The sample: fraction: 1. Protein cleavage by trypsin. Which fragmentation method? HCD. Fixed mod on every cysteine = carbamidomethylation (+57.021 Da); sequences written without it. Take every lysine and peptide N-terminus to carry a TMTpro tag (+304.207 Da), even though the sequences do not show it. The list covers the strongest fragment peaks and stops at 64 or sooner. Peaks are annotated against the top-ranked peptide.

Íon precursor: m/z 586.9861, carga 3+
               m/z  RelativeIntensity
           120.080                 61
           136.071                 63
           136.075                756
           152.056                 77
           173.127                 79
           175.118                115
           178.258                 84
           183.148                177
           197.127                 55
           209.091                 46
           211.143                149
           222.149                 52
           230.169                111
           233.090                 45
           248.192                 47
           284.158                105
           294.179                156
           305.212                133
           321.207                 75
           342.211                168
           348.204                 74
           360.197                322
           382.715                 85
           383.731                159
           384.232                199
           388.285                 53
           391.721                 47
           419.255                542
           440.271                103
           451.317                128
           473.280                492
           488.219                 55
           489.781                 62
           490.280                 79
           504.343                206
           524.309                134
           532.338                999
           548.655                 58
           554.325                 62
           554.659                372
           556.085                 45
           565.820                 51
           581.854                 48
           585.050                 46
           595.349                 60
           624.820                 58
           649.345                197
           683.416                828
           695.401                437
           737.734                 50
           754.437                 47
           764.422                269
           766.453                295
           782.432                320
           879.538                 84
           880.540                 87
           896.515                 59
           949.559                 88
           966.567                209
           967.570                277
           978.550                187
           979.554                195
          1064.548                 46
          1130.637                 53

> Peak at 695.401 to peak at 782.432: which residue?
The gap equals 87.031 and corresponds to serine (S), which has a residue mass of 87.032.

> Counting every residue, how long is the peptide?
Length: 12 residues.

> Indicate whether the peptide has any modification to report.
Affirmative: phosphorylation on T6.

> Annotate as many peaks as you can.
* 175.118 = y1 +R
* 360.197 = y3 +GQ
* 473.280 = y4 +L
* 683.416 = y6 +PL
* 342.211 = y6++
* 1064.548 = y9 +SLT[Phospho]
* 419.255 = b1 +N
* 532.338 = b2 +I
* 695.401 = b3 +Y
* 782.432 = b4 +S
* 766.453 = y7-H3PO4
* 383.731 = y7-H3PO4++
* 879.538 = y8-H3PO4
* 440.271 = y8-H3PO4++
* 966.567 = y9-H3PO4
* 764.422 = b4-H2O
* 978.550 = b6-H3PO4
* 504.343 = a2
* 754.437 = a4
* 554.325 = precursor-H3PO4+++
* 183.148 = int PL-CO
* 211.143 = int PL
* 136.075 = imm. Y
* 305.212 = whole tag
* 880.540 = y8-H3PO4 13C
* 979.554 = b6-H3PO4 13C

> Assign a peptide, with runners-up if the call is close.
NIYSLT[Phospho]PLLGQR (almost certain, 99%)